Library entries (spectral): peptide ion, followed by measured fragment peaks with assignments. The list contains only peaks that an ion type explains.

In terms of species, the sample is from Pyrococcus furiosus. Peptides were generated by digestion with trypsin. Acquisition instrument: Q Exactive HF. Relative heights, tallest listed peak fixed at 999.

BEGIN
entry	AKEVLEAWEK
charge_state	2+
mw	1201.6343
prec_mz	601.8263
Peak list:
129.102(999) (y1-18)
147.113(88) (y1)
159.092(77) (immonium W)
183.113(53) (b2-17)
200.140(144) (b2)
258.144(93) (y2-18)
276.156(63) (y2)
311.171(34) (b3-18)
314.172(46) (int(LEA))
329.183(81) (b3)
342.204(30) (int(EVL))
413.241(19) (int(VLEA))
462.234(110) (y3)
533.272(101) (y4)
566.305(35) (y9^2)
662.313(58) (y5)
775.396(100) (y6)
874.468(71) (y7)
1003.511(137) (y8)
END
How sure: firm

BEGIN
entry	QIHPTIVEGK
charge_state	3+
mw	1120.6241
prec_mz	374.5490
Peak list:
110.072(941) (immonium H)
130.086(258) (y1-17)
147.113(370) (y1)
186.124(159) (y2-18)
204.135(999) (y2)
224.139(245) (b2-18)
235.120(99) (int(HP))
251.151(90) (int(IH))
280.152(115) (b5-18^2)
294.182(82) (int(PTI-18))
312.191(101) (int(PTI))
315.166(635) (y3-18)
333.177(405) (y3)
361.198(229) (b3-18)
362.182(679) (b3-17)
379.208(89) (b3)
432.246(366) (y4)
545.333(80) (y5)
560.281(274) (b5-17)
646.375(133) (y6)
673.366(90) (b6-17)
END
How sure: firm

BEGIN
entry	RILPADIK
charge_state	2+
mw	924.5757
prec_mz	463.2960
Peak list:
112.087(14) (immonium R-17)
129.103(328) (y1-18)
130.087(297) (y1-17)
147.113(502) (y1)
183.149(11) (int(LP-28))
211.144(25) (int(LP))
240.669(22) (b4^2)
242.187(42) (y2-18)
253.166(37) (b2-17)
260.197(356) (y2)
284.124(79) (int(PAD))
355.283(27) (a3)
366.251(24) (b3-17)
383.277(107) (b3)
397.210(24) (int(LPAD))
523.372(39) (a5)
543.316(17) (y5)
551.367(72) (b5)
649.368(104) (b6-17)
666.394(999) (b6)
779.480(31) (b7)
END
How sure: firm